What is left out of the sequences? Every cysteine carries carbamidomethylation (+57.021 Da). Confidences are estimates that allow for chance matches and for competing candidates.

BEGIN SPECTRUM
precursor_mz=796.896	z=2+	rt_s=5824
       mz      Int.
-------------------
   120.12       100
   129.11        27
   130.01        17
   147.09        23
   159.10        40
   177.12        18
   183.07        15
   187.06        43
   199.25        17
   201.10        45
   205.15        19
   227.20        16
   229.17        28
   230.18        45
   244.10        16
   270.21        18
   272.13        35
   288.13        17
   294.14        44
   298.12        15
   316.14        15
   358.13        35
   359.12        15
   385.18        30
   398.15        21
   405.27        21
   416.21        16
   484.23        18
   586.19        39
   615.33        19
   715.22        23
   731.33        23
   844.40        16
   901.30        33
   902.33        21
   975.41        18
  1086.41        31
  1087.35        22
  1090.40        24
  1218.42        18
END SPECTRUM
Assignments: 120.12: imm. F | 201.10: a2 | 229.17: b2 | 272.13: y2 | 358.13: b3-H2O | 385.18: y3 | 405.27: a4 | 484.23: y4 | 615.33: y5
Rank 1: EVFGADMLDMVLPR
Chance of being right: 90%
Mods: none
Formula: C70H113N17O21S2
Monoisotopic mass: 1591.7738 Da
Backbone bonds with an ion: 5 of 13
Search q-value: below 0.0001
Neutral mass: 1591.777 Da
Order not fixed by the main ion series: E1-V2, F3-D9, P13-R14

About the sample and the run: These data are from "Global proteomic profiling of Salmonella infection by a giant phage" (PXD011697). Sampled organism(s): Salmonella phage SPN3US. Sample conditions: material: cells; medium: M9CA medium with glucose. Enzymatic digestion was performed using trypsin. Tandem mass spectra were obtained on Orbitrap Fusion Lumos. Low-resolution MS/MS; allow 0.5 m/z on fragment masses.